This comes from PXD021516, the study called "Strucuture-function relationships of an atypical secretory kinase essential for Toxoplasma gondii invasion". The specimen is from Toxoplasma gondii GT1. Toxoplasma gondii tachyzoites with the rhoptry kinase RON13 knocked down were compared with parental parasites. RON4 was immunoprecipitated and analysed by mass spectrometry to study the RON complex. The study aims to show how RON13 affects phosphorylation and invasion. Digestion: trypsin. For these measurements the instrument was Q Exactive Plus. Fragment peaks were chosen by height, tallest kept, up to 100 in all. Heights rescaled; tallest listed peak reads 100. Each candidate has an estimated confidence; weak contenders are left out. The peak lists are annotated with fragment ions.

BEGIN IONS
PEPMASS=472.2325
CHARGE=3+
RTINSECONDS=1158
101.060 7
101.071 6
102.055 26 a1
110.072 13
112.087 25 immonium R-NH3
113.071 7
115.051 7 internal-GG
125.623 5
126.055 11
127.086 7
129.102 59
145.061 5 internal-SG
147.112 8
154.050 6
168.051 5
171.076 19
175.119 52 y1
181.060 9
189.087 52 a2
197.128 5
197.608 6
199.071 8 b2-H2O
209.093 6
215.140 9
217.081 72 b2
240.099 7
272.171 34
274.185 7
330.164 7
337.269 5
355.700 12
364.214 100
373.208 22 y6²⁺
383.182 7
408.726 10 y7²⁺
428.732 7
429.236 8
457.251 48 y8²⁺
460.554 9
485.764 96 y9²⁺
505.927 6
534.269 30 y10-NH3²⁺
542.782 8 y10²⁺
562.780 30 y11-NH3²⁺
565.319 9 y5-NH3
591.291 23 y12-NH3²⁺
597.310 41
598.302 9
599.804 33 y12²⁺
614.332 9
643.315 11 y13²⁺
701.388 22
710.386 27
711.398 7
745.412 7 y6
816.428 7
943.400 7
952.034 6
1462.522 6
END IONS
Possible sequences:
1) ESGGNGPAYGPPRR (confidence 0.99)
Mods: none | Bond coverage: 8 of 13 | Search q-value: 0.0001 | Residues whose order the peaks leave open: Y9-R13